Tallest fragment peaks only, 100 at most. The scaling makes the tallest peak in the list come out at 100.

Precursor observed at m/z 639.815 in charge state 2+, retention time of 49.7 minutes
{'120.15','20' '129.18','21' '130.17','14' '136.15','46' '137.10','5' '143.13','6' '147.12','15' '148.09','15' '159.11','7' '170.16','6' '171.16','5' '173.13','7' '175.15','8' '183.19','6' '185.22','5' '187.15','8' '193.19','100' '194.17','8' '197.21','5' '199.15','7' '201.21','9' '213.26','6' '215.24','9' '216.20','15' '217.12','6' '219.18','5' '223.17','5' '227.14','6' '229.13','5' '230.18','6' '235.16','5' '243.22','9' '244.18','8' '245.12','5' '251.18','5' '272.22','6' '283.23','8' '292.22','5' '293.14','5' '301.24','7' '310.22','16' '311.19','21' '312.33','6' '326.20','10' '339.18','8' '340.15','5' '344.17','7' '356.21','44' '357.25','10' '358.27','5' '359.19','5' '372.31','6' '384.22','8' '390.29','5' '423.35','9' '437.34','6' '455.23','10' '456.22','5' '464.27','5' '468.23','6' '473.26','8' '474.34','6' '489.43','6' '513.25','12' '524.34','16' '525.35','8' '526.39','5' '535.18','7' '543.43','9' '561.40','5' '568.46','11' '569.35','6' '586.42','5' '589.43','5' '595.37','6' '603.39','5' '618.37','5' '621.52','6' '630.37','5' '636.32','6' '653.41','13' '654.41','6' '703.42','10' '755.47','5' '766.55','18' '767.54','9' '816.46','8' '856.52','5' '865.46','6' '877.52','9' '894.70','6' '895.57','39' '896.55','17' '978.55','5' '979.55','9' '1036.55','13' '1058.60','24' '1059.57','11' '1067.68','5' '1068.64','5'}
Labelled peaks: 147.12 = y1 +K; 310.22 = y2 +Y; 423.35 = y3 +L; 524.34 = y4 +T; 653.41 = y5 +E; 766.55 = y6 +I; 895.57 = y7 +E; 1058.60 = y8 +Y; 384.22 = b2 +[Carbamidomethyl]-YY; 513.25 = b3 +E; 755.47 = b5 +IE; 856.52 = b6 +T; 129.18 = y1-H2O; 292.22 = y2-H2O; 636.32 = y5-NH3; 877.52 = y7-H2O; 193.19 = a1; 356.21 = a2; 136.15 = Y immonium; 654.41 = y5 iso1; 767.54 = y6 iso1; 896.55 = y7 iso1; 1059.57 = y8 iso1
Peptide: [Carbamidomethyl]-YYEIETLYK
Match confidence: 85%
Explained intensity: 45%
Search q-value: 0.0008
Protein's organism: Exaiptasia diaphana
Observed mass: 1277.615 Da
Residues whose order the peaks leave open: none

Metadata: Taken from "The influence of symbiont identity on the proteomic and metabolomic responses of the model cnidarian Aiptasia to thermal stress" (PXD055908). The sample was obtained from Exaiptasia diaphana. Sample details: material: host tissue fraction (symbionts removed). Proteins were proteolysed with trypsin. Spectra from Orbitrap Fusion Lumos, fragmentation method HCD. Low-resolution MS/MS; allow 0.5 m/z on fragment masses.